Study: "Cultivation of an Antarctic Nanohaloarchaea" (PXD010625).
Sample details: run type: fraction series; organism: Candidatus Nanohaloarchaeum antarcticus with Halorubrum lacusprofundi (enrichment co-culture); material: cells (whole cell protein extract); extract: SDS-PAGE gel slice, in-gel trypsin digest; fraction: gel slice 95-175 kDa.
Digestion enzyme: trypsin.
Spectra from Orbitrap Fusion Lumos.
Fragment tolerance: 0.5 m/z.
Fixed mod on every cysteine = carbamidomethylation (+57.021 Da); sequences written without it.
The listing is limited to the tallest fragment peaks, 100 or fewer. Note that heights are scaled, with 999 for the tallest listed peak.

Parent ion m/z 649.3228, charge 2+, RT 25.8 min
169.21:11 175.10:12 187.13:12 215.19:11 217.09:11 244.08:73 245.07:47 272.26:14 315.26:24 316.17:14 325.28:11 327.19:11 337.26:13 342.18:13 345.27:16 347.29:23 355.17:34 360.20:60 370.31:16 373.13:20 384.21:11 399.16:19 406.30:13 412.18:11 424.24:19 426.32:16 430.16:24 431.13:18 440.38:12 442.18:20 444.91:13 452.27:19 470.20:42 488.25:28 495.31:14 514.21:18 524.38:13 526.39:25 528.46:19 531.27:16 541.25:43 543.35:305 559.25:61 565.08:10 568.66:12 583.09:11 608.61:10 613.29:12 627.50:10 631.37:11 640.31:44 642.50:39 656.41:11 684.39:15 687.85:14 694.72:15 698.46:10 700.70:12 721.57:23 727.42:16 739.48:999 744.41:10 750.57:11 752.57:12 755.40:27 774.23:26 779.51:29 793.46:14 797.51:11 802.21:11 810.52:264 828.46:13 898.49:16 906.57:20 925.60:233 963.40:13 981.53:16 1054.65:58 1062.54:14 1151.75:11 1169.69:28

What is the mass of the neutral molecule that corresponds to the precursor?
1296.631 Da, calculated as (m/z − 1.00728) × 2.

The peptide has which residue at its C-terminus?
Arginine (R).

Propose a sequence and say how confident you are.
GADEDAPVPVTAR
Reliability: confident
Other candidates: none found

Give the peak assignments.
244.08 b3, 347.29 y3, 355.17 b4-H2O, 373.13 b4, 470.20 b5-H2O, 488.25 b5, 526.39 y5-NH3, 541.25 b6-H2O, 543.35 y5, 559.25 b6, 640.31 precursor-H2O 2+, 642.50 y6, 721.57 y7-H2O, 739.48 y7, 755.40 b8, 810.52 y8, 925.60 y9, 1054.65 y10, 1169.69 y11

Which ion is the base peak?
It is y7 at m/z 739.48: the last 7 residues (PVPVTAR), charge 1+.

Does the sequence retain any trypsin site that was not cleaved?
No site was missed.

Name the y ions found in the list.
y3, y5, y6, y7, y8, y9, y10 and y11.